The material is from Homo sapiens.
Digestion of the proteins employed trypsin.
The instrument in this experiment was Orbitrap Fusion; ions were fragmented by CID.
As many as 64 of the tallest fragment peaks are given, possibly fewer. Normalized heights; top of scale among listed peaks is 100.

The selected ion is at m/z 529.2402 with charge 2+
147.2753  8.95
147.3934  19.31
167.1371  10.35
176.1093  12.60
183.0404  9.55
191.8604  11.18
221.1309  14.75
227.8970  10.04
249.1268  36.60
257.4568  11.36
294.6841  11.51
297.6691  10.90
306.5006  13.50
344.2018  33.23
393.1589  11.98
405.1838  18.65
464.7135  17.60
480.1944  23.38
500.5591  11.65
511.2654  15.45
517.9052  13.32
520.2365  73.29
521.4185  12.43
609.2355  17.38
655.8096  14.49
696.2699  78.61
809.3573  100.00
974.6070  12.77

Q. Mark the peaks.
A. 221.13: a2; 249.13: b2; 344.20: b3-H2O; 393.16: y3; 405.18: y7++; 480.19: y4; 520.24: prec-H2O++; 609.24: y5; 696.27: y6; 809.36: y7

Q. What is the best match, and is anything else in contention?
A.
1. FTISESCDR (0.99)

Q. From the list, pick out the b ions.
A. b2.

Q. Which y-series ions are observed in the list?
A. y3, y4, y5, y6 and y7.

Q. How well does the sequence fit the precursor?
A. The m/z should be 529.2346 in theory, so the error is +10.6 ppm.

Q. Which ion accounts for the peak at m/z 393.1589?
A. m/z 393.1589 is y3: the last 3 residues (CDR), charge 1+.